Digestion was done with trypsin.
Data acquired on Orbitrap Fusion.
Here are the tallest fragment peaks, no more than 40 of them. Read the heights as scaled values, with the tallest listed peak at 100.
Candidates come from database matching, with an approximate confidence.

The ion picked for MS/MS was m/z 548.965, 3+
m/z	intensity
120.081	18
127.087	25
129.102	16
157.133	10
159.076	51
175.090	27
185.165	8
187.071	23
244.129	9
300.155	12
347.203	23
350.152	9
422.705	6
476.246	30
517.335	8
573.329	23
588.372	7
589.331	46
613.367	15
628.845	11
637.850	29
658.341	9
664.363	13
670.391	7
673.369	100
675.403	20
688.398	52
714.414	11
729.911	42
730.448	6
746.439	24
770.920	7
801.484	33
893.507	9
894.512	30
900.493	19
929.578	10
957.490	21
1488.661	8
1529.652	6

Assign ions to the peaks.
347.203: y3, 476.246: y4, 589.331: y5, 688.398: y6, 801.484: y7, 929.578: y8, 573.329: y10(2+), 637.850: y11(2+), 673.369: y12(2+), 729.911: y13(2+), 187.071: b2, 300.155: b3, 422.705: b8(2+), 957.490: b9, 670.391: y6-18, 628.845: y11-18(2+), 664.363: y12-18(2+), 159.076: a2, 244.129: int DK

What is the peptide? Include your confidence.
DALAETDKIVLETAR [almost certain]
Likely also present: AMFASALGLSK, 2+, precursor 548.30. Ions: 350.152: b3, 517.335: y5, 588.372: y6, 675.403: y7, 746.439: y8, 893.507: y9